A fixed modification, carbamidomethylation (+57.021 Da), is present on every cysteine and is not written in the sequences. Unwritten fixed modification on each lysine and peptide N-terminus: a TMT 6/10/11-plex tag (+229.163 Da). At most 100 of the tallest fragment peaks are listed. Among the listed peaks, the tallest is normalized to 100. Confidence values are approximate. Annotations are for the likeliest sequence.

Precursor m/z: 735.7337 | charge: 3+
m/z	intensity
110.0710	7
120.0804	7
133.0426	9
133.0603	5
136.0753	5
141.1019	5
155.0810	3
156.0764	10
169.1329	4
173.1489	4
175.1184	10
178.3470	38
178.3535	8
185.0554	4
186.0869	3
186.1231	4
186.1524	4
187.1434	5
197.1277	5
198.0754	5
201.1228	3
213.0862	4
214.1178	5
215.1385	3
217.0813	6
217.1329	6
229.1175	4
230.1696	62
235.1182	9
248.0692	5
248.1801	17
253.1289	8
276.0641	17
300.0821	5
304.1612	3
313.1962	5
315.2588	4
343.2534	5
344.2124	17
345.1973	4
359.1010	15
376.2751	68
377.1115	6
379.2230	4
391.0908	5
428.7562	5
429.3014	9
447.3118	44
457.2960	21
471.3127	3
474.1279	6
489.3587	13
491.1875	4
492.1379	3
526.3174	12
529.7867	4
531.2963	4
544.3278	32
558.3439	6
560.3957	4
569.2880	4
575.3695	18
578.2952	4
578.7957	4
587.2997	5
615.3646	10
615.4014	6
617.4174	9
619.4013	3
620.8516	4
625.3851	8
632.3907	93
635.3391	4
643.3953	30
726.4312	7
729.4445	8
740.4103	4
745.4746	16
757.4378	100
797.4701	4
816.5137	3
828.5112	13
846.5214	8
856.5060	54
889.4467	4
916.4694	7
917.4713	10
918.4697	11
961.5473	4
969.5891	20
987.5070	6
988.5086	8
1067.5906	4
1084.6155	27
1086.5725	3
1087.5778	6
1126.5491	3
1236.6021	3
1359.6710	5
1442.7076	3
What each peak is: 133.04 = C(cam) immonium; 186.09 = int. GQ; 186.12 = int. VN-CO; 187.14 = int. TI-CO; 197.13 = int. TI-H2O; 201.12 = int. IS; 214.12 = int. VN; 215.14 = int. TI; 217.08 = int. DT; 229.12 = int. LD; 230.17 = tag ion; 248.07 = int. DC-CO; 276.06 = int. DC; 344.21 = b(1); 359.10 = int. CDT-H2O; 376.28 = y(1); 377.11 = int. CDT; 391.09 = int. DCD; 429.30 = a(2); 447.31 = y(2); 457.30 = b(2); 492.14 = int. DCDT; 526.32 = b(3)-H2O; 544.33 = b(3); 558.34 = y(3)-NH3; 575.37 = y(3); 615.36 = y(4)-NH3; 615.40 = a(4); 625.39 = b(4)-H2O; 632.39 = y(4); 643.40 = b(4); 729.44 = a(5); 740.41 = b(5)-NH3; 745.47 = y(5); 757.44 = b(5); 828.51 = y(6)-H2O; 846.52 = y(6); 856.51 = b(6); 961.55 = y(7); 969.59 = b(7); 1067.59 = b(8)-NH3; 1084.62 = b(8); 1236.60 = y(9); 1359.67 = b(10); 1442.71 = b(11)-H2O
Candidates, best first:
1. NISVNVLDCDTIGQAK	high
Calculated monoisotopic mass: 2204.1877 Da | Bond coverage: 15 of 15 | Neutral mass: 2204.179 Da

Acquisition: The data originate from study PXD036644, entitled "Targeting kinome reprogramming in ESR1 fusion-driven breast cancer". Organisms in this study: Homo sapiens and Mus musculus. Cryo-pulverized tumors lysed in 8M urea, LysC/trypsin digested, TMT11 labelled, high-pH RP fractionated (96 to 25 fractions); Fe-NTA phosphopeptide enrichment; Easy-nLC 1200 with Orbitrap Fusion Lumos, HCD. The sample: material: patient-derived xenograft tumor; clinical group: ER-positive breast cancer; fraction: 04. Protein digestion was performed with trypsin. Fragment ions were generated by HCD.